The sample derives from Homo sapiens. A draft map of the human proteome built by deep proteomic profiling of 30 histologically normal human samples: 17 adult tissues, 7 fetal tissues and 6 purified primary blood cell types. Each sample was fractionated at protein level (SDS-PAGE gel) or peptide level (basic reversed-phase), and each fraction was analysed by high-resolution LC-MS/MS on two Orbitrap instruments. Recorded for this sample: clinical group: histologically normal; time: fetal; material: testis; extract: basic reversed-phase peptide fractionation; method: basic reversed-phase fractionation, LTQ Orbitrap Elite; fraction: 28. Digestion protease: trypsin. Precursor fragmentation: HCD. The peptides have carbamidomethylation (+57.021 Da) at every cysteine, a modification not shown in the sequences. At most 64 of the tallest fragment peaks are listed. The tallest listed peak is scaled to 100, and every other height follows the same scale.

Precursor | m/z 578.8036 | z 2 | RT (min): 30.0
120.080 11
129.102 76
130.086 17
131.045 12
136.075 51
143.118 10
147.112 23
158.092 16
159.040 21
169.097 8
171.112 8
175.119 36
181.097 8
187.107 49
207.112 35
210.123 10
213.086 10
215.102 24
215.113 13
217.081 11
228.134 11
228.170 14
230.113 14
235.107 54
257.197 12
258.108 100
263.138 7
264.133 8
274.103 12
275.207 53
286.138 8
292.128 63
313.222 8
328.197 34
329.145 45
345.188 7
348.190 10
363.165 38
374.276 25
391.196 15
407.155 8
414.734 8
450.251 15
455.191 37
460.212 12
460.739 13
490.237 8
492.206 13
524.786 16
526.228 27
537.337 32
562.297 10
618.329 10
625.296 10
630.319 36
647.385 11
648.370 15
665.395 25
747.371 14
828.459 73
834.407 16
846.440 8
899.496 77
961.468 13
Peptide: [Carbamyl]-DVAYQYVKK [99%]
PTMs: carbamylation on the N-terminus; Mass error: +0.2 ppm; Explained intensity: 68%; Cleavages seen: 8 of 8; Protein: Single-stranded DNA-binding protein, mitochondrial (SSBP1, Q04837); Precursor neutral mass: 1155.593 Da; Residues whose order the peaks leave open: none
Fragment ions: y1-H2O = 129.102, y1-NH3 = 130.086, a1 = 131.045, imm(Y) = 136.075, int(VA-CO) = 143.118, y1 = 147.112, b1 = 159.040, int(VA) = 171.112, int(AY-CO) = 207.112, int(VK) = 228.170, a2 = 230.113, int(AY) = 235.107, y2-H2O = 257.197, b2 = 258.108, int(YV) = 263.138, int(YQ-CO) = 264.133, y2 = 275.207, int(YQ) = 292.128, b3 = 329.145, int(AYQ) = 363.165, y3 = 374.276, int(QYV) = 391.196, y6 2+ = 414.734, y7 2+ = 450.251, int(YQY) = 455.191, b4 = 492.206, int(AYQY) = 526.228, y4 = 537.337, y5-NH3 = 648.370, y5 = 665.395, y6 = 828.459, y7 = 899.496